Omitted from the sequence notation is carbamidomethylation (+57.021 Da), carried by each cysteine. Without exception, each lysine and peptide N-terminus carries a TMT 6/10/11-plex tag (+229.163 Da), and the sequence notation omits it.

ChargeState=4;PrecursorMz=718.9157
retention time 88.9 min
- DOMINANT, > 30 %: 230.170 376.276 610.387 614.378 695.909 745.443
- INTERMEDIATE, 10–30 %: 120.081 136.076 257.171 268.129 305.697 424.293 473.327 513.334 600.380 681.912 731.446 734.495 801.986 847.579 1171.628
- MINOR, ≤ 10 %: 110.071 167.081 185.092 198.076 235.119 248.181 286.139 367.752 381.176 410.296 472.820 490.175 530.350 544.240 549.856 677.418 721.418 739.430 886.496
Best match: FKLPPGEYVLVPSTFEPHK (99%)
Modified residues: only the fixed ones
Formula: C130[13C]12H217N26[15N]3O33
Calculated mass: 2871.6507 Da
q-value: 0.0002
Matched peaks: 110.071: immonium H; 120.081: immonium F; 136.076: immonium Y; 167.081: int PS-H2O; 185.092: int PS; 230.170: intact tag; 235.119: int PH; 257.171: y2++; 268.129: int PST-H2O; 286.139: int PST; 305.697: y3++; 367.752: b2++; 376.276: y1+; 381.176: int PPGE; 424.293: b3++; 472.820: b4++; 513.334: y2+; 544.240: int PPGEY; 549.856: b6++; 610.387: y3+; 614.378: b7++; 695.909: b8++; 721.418: y4-H2O+; 734.495: b2+; 739.430: y4+; 745.443: b9++; 801.986: b10++; 847.579: b3+; 886.496: y5+; 1171.628: y8+

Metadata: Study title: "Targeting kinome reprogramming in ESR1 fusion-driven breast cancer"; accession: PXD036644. Organisms in this study: Homo sapiens and Mus musculus. Recorded for this sample: material: patient-derived xenograft tumor; clinical group: ER-positive breast cancer; fraction: 05. For digestion, trypsin was used. Instrument and fragmentation method: LTQ Orbitrap, HCD.